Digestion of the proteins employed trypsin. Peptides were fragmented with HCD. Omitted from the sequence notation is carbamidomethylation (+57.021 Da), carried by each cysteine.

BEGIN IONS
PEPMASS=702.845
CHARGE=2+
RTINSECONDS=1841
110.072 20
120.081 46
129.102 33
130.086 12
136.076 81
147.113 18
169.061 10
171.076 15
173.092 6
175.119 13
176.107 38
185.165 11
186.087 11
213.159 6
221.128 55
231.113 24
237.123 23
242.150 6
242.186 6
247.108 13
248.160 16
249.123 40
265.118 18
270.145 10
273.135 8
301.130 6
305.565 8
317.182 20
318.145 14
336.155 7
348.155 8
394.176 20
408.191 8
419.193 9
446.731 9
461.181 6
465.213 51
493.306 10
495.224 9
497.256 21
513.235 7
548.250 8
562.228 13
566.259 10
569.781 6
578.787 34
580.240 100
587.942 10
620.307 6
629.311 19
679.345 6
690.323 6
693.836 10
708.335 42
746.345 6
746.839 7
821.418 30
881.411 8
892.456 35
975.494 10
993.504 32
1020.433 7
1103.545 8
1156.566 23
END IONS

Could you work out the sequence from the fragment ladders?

A neutral mass of 1403.675 Da follows from the precursor at m/z 702.845 with charge 2+.

The y series goes from the C-terminus, and its starting value is water plus a proton (19.018):
y1 147.113: +128.095 = K
y2 248.160: +101.047 = T
y3 408.191: +160.031 = C(+57.02)
y4 465.213: +57.022 = G
y5 580.240: +115.027 = D
y6 708.335: +128.095 = K
y7 821.418: +113.083 = L/I
y8 892.456: +71.038 = A
y9 993.504: +101.048 = T
y10 1156.566: +163.062 = Y
Step from the final y ion to the whole peptide (MH+): 248.12 = tentatively F + T, order unknown

Beginning at a proton (1.007), read the b ions from the N-terminus:
b2 249.123: +248.116 = tentatively F + T, order unknown
b4 513.235: +264.112 = tentatively T + Y, order unknown

Combined: [248.116 Da]YTALKDGCTK. These steps give only the mass of each gap. Each L may be isoleucine.

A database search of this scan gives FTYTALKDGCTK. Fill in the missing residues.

FT accounts for the 248.116 gap (calc. 248.116).
Peptide mass: 1403.676 Da (calculated).

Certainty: 0.99
Fragment assignments: 147.113 y1; 248.160 y2; 408.191 y3; 465.213 y4; 580.240 y5; 708.335 y6; 821.418 y7; 892.456 y8; 446.731 y8++; 993.504 y9; 497.256 y9++; 1156.566 y10; 578.787 y10++; 629.311 y11++; 249.123 b2; 513.235 b4; 129.102 y1-H2O; 130.086 y1-NH3; 562.228 y5-H2O; 690.323 y6-H2O; 975.494 y9-H2O; 569.781 y10-H2O++; 620.307 y11-H2O++; 231.113 b2-H2O; 394.176 b3-H2O; 495.224 b4-H2O; 566.259 b5-H2O; 679.345 b6-H2O; 221.128 a2; 693.836 parent-H2O++; 173.092 int(TA); 237.123 int(TY-CO); 242.186 int(LK); 247.108 int(TY-H2O); 265.118 int(TY); 318.145 int(YTA-H2O); 336.155 int(YTA); 461.181 int(KDGC); 120.081 imm F; 136.076 imm Y